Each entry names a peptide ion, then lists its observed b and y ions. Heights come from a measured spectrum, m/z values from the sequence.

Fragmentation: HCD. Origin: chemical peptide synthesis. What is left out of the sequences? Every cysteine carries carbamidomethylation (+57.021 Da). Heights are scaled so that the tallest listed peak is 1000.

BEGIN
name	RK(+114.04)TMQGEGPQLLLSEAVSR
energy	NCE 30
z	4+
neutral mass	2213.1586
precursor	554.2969
n | peak_mz | INTENSITY | Annotation
---: | ---: | ---: | ---:
1 | 175.119 | 70 | y1
2 | 262.151 | 90 | y2
3 | 324.669 | 30 | y6^2
4 | 361.219 | 120 | y3
5 | 380.200 | 30 | b5^2
6 | 381.211 | 50 | y7^2
7 | 409.868 | 50 | b10^3
8 | 432.257 | 370 | y4
9 | 500.294 | 30 | b3
10 | 501.743 | 90 | b8^2
11 | 550.269 | 70 | b9^2
12 | 561.299 | 310 | y5
13 | 614.299 | 800 | b10^2
14 | 631.334 | 90 | b4
15 | 648.331 | 1000 | y6
16 | 670.841 | 850 | b11^2
17 | 727.383 | 370 | b12^2
18 | 728.394 | 120 | y14^2
19 | 759.393 | 90 | b5
20 | 761.415 | 610 | y7
21 | 783.925 | 30 | b13^2
22 | 874.499 | 150 | y8
23 | 945.457 | 100 | b7
24 | 987.583 | 30 | y9
25 | 1002.479 | 80 | b8
END

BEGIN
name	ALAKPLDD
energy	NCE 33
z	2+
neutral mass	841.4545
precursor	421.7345
n | peak_mz | INTENSITY | Annotation
---: | ---: | ---: | ---:
1 | 185.128 | 950 | b2
2 | 256.166 | 80 | b3
3 | 294.155 | 470 | y5^2
4 | 329.674 | 30 | y6^2
5 | 459.209 | 100 | y4
6 | 587.304 | 1000 | y5
7 | 658.341 | 720 | y6
8 | 771.425 | 30 | y7
END

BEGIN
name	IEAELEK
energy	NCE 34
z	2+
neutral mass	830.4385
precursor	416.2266
n | peak_mz | INTENSITY | Annotation
---: | ---: | ---: | ---:
1 | 147.113 | 710 | y1
2 | 243.134 | 590 | b2
3 | 276.155 | 570 | y2
4 | 314.171 | 260 | b3
5 | 389.239 | 590 | y3
6 | 443.214 | 200 | b4
7 | 518.282 | 220 | y4
8 | 589.319 | 960 | y5
9 | 718.362 | 1000 | y6
END

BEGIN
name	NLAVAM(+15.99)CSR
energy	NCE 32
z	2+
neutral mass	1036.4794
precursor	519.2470
n | peak_mz | INTENSITY | Annotation
---: | ---: | ---: | ---:
1 | 175.119 | 50 | y1
2 | 228.134 | 1000 | b2
3 | 262.151 | 40 | y2
4 | 285.112 | 10 | y4^2
5 | 299.171 | 660 | b3
6 | 320.631 | 60 | y5^2
7 | 370.165 | 50 | y6^2
8 | 398.240 | 40 | b4
9 | 405.683 | 20 | y7^2
10 | 422.182 | 90 | y3
11 | 569.217 | 160 | y4
12 | 640.254 | 760 | y5
13 | 739.323 | 620 | y6
14 | 810.360 | 870 | y7
END

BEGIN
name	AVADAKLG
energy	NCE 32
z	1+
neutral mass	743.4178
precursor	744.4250
n | peak_mz | INTENSITY | Annotation
---: | ---: | ---: | ---:
1 | 171.113 | 660 | b2
2 | 242.150 | 180 | b3
3 | 317.218 | 550 | y3
4 | 357.177 | 960 | b4
5 | 388.255 | 340 | y4
6 | 428.214 | 650 | b5
7 | 574.320 | 360 | y6
8 | 669.393 | 1000 | b7
END

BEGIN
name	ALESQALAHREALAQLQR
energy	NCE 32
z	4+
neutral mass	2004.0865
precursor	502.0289
n | peak_mz | INTENSITY | Annotation
---: | ---: | ---: | ---:
1 | 175.119 | 90 | y1
2 | 185.128 | 350 | b2
3 | 303.178 | 60 | y2
4 | 314.171 | 40 | b3
5 | 416.262 | 140 | y3
6 | 492.951 | 10 | y13^3
7 | 529.262 | 20 | b5
8 | 535.638 | 10 | y14^3
9 | 539.294 | 10 | b10^2
10 | 542.815 | 150 | y9^2
11 | 544.320 | 130 | y4
12 | 564.648 | 230 | y15^3
13 | 600.299 | 10 | b6
14 | 603.815 | 70 | b11^2
15 | 607.662 | 230 | y16^3
16 | 611.344 | 470 | y10^2
17 | 615.357 | 130 | y5
18 | 639.333 | 70 | b12^2
19 | 645.357 | 60 | y17^3
20 | 646.863 | 920 | y11^2
21 | 695.875 | 60 | b13^2
22 | 703.405 | 720 | y12^2
23 | 728.441 | 100 | y6
24 | 731.394 | 70 | b14^2
25 | 738.923 | 1000 | y13^2
26 | 795.423 | 20 | b15^2
27 | 799.478 | 50 | y7
28 | 802.953 | 270 | y14^2
29 | 846.469 | 320 | y15^2
30 | 910.990 | 60 | y16^2
31 | 928.521 | 70 | y8
END